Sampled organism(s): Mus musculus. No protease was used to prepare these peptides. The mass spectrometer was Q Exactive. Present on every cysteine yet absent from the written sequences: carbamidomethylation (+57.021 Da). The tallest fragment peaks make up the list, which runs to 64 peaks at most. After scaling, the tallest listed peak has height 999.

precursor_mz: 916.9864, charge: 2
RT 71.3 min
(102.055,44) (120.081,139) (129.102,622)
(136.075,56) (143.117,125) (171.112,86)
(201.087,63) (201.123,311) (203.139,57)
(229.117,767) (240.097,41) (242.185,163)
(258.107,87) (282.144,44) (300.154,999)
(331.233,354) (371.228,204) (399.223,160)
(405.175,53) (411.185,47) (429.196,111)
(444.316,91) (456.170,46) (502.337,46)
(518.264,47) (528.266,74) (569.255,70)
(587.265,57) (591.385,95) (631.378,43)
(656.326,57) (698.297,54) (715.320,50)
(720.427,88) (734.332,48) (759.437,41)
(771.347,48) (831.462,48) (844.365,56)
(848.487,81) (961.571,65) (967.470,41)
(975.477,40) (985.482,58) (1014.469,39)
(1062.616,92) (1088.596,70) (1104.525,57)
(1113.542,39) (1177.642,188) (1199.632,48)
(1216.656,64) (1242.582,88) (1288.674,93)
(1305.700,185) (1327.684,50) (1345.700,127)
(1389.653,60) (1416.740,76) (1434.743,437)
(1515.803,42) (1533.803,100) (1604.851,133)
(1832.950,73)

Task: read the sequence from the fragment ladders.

The precursor's neutral mass is 1831.958 Da, given m/z 916.9864 and charge 2+.

Take water plus a proton (19.018) as the start and read the y series from the C-terminus:
y2 203.139: +184.121 = a gap, perhaps A + L/I
y3 331.233: +128.094 = K
y4 444.316: +113.083 = L/I
y5 591.385: +147.069 = F
y6 720.427: +129.042 = E
y7 848.487: +128.060 = Q
y8 961.571: +113.084 = L/I
y9 1062.616: +101.045 = T
y10 1177.642: +115.026 = D
y11 1305.700: +128.058 = Q
y12 1434.743: +129.043 = E
y13 1533.803: +99.060 = V
y14 1604.851: +71.048 = A
Spacing between the final y ion and MH+: 228.11 = a gap, perhaps D + L/I, or E + V

We read the b series from the N-terminus, starting from a proton (1.007):
b2 229.117: +228.110 = a gap, perhaps D + L/I, or E + V, or M + P
b3 300.154: +71.037 = A
b4 399.223: +99.069 = V
b5 528.266: +129.043 = E
b6 656.326: +128.060 = Q
b7 771.347: +115.021 = D
b9 985.482: +214.135 = a gap, perhaps L/I + T
b10 1113.542: +128.060 = Q
b11 1242.582: +129.040 = E
b12 1389.653: +147.071 = F

These steps get as far as (228.110 Da)AVEQDTLQEFLK(184.121 Da), leaving the gaps open. Mass does not tell L from I, so L stands for either.

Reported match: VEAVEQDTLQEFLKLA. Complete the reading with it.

228.110: VE, 228.111 by calculation
184.121: LA, 184.121 by calculation
Peptide mass: 1831.957 Da (calculated).

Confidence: 99%
Peak labels:
102.055  immonium E
120.081  immonium F
143.117  internal-AV-CO
171.112  internal-AV
201.087  internal-EA
201.123  a2+
203.139  y2+
229.117  b2+
240.097  internal-EQ-H2O
242.185  internal-LK
258.107  internal-EQ
282.144  b3-H2O+
300.154  b3+
331.233  y3+
371.228  a4+
399.223  b4+
405.175  internal-QEF
429.196  internal-EAVE
444.316  y4+
502.337  internal-FLKL
528.266  b5+
591.385  y5+
656.326  b6+
720.427  y6+
771.347  b7+
831.462  y7-NH3+
848.487  y7+
961.571  y8+
967.470  b9-H2O+
985.482  b9+
1062.616  y9+
1113.542  b10+
1177.642  y10+
1242.582  b11+
1288.674  y11-NH3+
1305.700  y11+
1389.653  b12+
1416.740  y12-H2O+
1434.743  y12+
1515.803  y13-H2O+
1533.803  y13+
1604.851  y14+
1832.950  precursor+